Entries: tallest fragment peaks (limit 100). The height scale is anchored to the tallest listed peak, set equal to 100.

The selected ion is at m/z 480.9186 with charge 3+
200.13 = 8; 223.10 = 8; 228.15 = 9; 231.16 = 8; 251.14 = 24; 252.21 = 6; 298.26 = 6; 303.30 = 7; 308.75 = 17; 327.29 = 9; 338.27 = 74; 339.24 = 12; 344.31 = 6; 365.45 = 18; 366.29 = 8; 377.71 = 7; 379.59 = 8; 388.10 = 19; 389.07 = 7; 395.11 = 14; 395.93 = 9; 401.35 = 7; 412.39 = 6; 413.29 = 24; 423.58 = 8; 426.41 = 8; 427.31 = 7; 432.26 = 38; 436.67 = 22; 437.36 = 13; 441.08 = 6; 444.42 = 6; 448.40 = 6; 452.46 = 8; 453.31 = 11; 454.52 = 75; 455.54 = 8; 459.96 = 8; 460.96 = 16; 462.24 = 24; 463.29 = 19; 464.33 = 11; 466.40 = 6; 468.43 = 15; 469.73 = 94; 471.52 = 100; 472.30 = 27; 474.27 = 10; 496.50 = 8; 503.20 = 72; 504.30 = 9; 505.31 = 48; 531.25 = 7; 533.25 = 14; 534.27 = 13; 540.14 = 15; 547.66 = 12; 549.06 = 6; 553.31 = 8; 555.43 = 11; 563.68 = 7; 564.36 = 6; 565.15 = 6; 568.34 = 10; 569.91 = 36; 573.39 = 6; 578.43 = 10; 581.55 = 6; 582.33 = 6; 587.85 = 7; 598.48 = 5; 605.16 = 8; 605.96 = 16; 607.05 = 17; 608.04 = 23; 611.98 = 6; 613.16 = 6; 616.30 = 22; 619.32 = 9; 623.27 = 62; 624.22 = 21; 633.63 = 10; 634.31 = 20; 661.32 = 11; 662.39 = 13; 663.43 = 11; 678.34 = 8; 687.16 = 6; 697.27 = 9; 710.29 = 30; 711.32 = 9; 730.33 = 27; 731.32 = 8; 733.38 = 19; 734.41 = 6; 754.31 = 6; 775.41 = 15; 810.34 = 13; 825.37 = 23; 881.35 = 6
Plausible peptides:
1. KDPNLDAALAEQR, probability 0.99
PTMs: none; Theoretical neutral mass: 1439.7369 Da; Precursor error: -2.0 ppm; Bond coverage: 7 of 12; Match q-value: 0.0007; Order taken from the database: K1-N4, D6-A7, Q12-R13
Peak identities:
228.15	b4++
344.31	y6++
377.71	b7++
413.29	b8++
432.26	y3
437.36	y8++
469.73	b9++
503.20	y4
504.30	y4 M+1
505.31	b10++
568.34	b5
569.91	b11++
616.30	y5
754.31	b7
825.37	b8

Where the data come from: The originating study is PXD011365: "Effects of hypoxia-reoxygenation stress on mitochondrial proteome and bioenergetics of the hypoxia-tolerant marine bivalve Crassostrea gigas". Organism(s): Magallana gigas. Experimental condition: material: gill mitochondria; extract: phosphoprotein-enriched mitochondrial proteins. The proteins underwent trypsin digestion. Expect fragment mass errors of up to 0.5 m/z.